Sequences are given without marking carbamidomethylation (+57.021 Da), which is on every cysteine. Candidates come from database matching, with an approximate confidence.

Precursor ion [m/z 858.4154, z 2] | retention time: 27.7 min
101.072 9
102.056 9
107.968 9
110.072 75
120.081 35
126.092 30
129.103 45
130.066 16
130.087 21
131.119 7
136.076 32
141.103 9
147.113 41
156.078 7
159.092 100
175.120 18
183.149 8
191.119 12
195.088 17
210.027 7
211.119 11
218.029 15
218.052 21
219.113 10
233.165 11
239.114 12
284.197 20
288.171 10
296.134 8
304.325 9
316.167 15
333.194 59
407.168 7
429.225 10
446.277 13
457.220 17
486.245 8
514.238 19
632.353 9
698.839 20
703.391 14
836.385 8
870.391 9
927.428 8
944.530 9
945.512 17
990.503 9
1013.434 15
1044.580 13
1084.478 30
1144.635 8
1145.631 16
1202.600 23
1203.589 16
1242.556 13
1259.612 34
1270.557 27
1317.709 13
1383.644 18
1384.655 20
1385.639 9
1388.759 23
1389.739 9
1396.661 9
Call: AFTHGPDATDAWLWK
Match confidence: 99%
Other possibilities: none
Modified residues: none; Molecular formula: C81H110N20O22; Matched intensity: 68%; Backbone bonds with an ion: 10 of 14; Measured neutral mass: 1714.816 Da; Residues the ladder does not order: A1-F2, P6-D7, A8-D10
Annotated peaks: immonium W 159.09, immonium H 110.07, y2 333.19, y1-H2O 129.10, y1 147.11, immonium F 120.08, y11 1259.61, b11 1084.48, b12 1270.56, y10 1202.60, y1-NH3 130.09, y12++ 698.84, b13 isotope 1384.66, b5 514.24, b13 1383.64, int HG 195.09, b4 457.22, y10 isotope 1203.59, b10 1013.43, y2-NH3 316.17, y5 703.39, y11-NH3 1242.56, y3 446.28, int TH 239.11, a2 191.12, int TH-CO 211.12, a4 429.23, b2 219.11, b13 2nd isotope 1385.64, y4 632.35, y8 990.50, y12 1396.66, a5 486.25, int THG 296.13, int HGPD 407.17

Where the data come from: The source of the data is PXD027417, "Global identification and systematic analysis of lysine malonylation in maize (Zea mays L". Sample organism: Zea mays. Protein digestion was performed with trypsin. The instrument in this experiment was Q Exactive Plus; ions were fragmented by HCD.